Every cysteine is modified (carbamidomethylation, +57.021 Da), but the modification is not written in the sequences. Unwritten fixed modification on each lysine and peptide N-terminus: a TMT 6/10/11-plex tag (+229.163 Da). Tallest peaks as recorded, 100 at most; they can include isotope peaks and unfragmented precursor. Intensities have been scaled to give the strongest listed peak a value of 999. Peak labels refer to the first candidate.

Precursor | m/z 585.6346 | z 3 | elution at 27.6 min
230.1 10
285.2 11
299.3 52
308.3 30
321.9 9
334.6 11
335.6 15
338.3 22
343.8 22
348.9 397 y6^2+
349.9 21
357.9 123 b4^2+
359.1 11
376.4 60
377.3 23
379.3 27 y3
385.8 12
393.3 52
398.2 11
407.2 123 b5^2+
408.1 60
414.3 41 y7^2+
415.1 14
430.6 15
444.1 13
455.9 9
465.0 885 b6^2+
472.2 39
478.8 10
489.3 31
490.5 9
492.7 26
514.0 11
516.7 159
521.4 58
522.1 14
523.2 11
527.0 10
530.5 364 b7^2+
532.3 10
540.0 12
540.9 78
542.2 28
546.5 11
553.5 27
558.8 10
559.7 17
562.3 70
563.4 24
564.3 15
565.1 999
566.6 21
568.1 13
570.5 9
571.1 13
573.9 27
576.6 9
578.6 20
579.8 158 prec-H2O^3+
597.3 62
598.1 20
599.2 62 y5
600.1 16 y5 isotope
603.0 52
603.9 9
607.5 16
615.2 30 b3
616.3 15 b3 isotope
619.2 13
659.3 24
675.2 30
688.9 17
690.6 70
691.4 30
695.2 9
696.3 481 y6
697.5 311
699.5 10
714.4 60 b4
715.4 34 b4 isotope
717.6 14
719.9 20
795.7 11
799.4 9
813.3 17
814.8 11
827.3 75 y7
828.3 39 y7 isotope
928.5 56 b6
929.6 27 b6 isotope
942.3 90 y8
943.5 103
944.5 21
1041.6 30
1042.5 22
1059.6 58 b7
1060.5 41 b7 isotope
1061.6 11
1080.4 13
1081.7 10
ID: HFTVVDMPGYGFR (prob. 99%)
Chemical formula: C79[13C]4H120N19[15N]O20S
Calculated mass: 1753.8813 Da
Cleavages seen: 7 of 12
From protein: GTP-binding protein 8 (GTPBP8, Q8N3Z3)
Protein positions: 159-171
Observed mass: 1753.882 Da
Stretches of unproven order: H1-T3, G9-Y10, G11-R13

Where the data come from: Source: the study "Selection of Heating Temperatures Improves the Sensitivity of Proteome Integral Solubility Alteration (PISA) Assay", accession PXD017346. Sampled organism(s): Homo sapiens. Sample details: material: cell line lysate. Proteolysis: trypsin. Acquisition: CID on Orbitrap Fusion. Fragments were measured at unit resolution, so match them within 0.5 m/z.